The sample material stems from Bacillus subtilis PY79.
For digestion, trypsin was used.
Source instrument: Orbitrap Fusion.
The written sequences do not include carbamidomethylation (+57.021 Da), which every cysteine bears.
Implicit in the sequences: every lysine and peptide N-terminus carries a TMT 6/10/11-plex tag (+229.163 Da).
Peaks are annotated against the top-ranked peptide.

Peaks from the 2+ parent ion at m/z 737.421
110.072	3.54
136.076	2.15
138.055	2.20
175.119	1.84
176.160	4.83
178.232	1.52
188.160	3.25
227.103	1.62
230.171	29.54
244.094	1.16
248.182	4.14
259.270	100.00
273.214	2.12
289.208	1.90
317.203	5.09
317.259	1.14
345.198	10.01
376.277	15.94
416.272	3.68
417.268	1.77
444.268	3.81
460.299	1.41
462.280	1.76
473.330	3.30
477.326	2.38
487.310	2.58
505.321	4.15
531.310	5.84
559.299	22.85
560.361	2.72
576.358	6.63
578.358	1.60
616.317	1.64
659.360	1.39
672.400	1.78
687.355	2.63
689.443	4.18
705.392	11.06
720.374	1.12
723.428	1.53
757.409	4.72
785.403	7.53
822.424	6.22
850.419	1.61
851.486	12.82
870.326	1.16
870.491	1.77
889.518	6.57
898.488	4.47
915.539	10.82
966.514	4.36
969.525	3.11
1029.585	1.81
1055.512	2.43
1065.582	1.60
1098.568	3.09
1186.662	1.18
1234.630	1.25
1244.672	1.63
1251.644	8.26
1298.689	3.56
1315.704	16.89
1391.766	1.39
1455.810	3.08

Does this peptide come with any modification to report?
Nope.

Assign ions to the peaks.
376.28 (y1 +K) | 505.32 (y2 +E) | 576.36 (y3 +A) | 689.44 (y4 +L) | 915.54 (y6 +PE) | 1029.59 (y7 +N) | 317.20 (b1 +S) | 785.40 (b5) | 898.49 (b6 +L) | 969.53 (b7 +A) | 1098.57 (b8 +E) | 487.31 (y2-H2O) | 289.21 (a1) | 417.27 (a2) | 531.31 (a3) | 757.41 (a5) | 870.49 (a6) | 230.17 (whole tag)

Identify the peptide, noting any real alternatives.
- SQNPELAEK	confident

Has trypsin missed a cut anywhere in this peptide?
Missed sites: 0.